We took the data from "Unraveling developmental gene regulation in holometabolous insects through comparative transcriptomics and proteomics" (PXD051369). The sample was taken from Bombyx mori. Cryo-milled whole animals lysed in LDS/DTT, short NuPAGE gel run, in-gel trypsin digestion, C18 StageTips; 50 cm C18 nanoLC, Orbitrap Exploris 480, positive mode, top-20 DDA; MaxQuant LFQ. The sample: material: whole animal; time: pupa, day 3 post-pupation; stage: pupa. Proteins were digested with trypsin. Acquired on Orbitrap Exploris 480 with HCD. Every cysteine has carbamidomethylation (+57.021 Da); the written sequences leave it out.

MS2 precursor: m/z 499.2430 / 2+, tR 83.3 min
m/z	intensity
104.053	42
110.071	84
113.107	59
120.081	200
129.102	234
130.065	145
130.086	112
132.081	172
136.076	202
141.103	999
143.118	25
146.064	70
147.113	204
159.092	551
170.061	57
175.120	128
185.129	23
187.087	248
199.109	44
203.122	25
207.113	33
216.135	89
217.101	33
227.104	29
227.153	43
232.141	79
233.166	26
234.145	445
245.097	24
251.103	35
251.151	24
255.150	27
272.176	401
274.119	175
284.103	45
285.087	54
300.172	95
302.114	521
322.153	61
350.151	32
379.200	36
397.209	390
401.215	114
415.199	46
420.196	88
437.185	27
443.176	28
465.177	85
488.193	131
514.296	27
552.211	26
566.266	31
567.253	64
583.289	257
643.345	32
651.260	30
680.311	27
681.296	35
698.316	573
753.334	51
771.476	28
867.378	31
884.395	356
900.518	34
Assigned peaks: y1 147.113; y2 234.145; y3 397.209; y4 583.289; y5 698.316; y6 884.395; b2 300.172; b3 415.199; y1-H2O 129.102; y1-NH3 130.086; y2-H2O 216.135; y3-H2O 379.200; y4-NH3 566.266; y5-H2O 680.311; y5-NH3 681.296; a2 272.176; YS internal 251.103; WD-CO internal 274.119; WD internal 302.114; WY-CO internal 322.153; WY internal 350.151; WYS internal 437.185; DWY internal 465.177; WDW internal 488.193; DWYS internal 552.211; WDWY internal 651.260; Y immonium 136.076; W immonium 159.092
Possible sequences:
* LWDWYSK: 0.99
Elemental formula: C50H64N10O12
Theoretical neutral mass: 996.4705 Da
Precursor mass error: +0.9 ppm
Bonds covered: 6 of 6
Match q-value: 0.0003
Organism: Bombyx mori
Order taken from the database: none